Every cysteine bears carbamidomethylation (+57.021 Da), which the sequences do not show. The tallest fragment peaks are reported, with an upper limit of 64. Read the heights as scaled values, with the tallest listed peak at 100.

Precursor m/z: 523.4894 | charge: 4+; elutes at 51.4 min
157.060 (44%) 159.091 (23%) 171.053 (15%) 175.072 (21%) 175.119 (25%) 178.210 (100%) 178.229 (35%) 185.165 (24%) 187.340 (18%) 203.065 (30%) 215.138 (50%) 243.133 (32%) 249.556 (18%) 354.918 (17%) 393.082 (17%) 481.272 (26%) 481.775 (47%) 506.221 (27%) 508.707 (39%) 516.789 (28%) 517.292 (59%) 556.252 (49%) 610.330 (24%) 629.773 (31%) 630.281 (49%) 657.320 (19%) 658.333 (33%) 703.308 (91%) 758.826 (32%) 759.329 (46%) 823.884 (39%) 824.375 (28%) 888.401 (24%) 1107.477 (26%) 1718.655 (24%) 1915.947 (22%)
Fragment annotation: {"y1": 175.119, "y4": 556.252, "y7 2+": 508.707, "y8 2+": 629.773, "y9 2+": 703.308, "y11 2+": 823.884, "y12 2+": 888.401, "b2": 203.065, "y10-NH3 2+": 758.826, "a2": 175.072, "y10-NH3 2+ M+1": 759.329}
Candidates, best first:
1) SDLELQFK[GG]CYHHEDR	0.99
Formula: C89H131N27O30S
Mass error: +0.4 ppm
Protein match: Zinc finger MIZ domain-containing protein 1 (ZMIZ1, Q9ULJ6)
Protein's organism: Homo sapiens

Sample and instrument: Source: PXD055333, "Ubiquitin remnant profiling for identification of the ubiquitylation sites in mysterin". The biological source of the sample is Homo sapiens. The sample: strain: HEK293T; material: cells; extract: K-ε-GG ubiquitin remnant peptide enrichment. Peptides were generated by digestion with trypsin. Spectra from Orbitrap Fusion Lumos, fragmentation method HCD.